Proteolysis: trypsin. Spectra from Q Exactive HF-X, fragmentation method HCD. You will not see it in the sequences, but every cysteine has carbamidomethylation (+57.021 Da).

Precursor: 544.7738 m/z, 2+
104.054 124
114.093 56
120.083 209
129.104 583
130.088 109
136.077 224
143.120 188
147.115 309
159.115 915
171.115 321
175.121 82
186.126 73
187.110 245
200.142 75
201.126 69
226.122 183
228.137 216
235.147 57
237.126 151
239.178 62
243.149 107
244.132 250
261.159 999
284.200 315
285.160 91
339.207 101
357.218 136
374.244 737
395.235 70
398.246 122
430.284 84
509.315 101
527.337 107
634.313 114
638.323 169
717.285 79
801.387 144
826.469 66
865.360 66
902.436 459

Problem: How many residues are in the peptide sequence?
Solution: Its length is 9 residues.

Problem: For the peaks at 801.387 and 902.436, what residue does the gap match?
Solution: For a gap of 101.049, the match is threonine (T), with residue mass 101.048.

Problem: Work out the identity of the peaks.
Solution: 147.12 is y1 | 395.24 is y3 | 638.32 is y5 | 801.39 is y6 | 902.44 is y7 | 187.11 is b2 | 129.10 is y1-H2O | 130.09 is y1-NH3 | 159.12 is a2 | 120.08 is imm F | 136.08 is imm Y

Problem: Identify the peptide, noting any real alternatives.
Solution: SVTYDQTFK (0.99)

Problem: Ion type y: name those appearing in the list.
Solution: y1, y3, y5, y6 and y7.

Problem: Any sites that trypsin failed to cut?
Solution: None present.

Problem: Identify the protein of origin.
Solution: Sugar ABC transporter substrate-binding protein (MX635_02780, A0A4R9CL12, Carnobacterium divergens), residues 146 to 154 (not unique: other genes encoding it, 1).